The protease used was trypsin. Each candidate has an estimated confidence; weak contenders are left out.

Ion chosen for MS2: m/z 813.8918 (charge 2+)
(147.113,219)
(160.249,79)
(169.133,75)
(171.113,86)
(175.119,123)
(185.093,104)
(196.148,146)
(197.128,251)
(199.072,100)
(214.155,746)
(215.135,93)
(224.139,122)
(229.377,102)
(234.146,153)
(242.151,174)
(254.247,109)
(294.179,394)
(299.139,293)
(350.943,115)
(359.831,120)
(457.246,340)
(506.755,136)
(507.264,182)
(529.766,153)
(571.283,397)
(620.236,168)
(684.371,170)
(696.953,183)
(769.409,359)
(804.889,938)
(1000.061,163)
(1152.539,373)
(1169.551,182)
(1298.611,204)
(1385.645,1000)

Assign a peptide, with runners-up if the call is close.
QISEDNQQLNYFK - high

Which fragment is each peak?
147.113  y1
214.155  a2
224.139  b2-18
242.151  b2
294.179  y2
457.246  y3
571.283  y4
684.371  y5
804.889  precursor-18^2
1152.539  b10-18
1169.551  y9
1298.611  y10
1385.645  y11

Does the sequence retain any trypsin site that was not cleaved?
None present.

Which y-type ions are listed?
y1, y2, y3, y4, y5, y9, y10 and y11.

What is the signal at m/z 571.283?
Ion y4 is the peak at m/z 571.283: the last 4 residues (NYFK), charge 1+.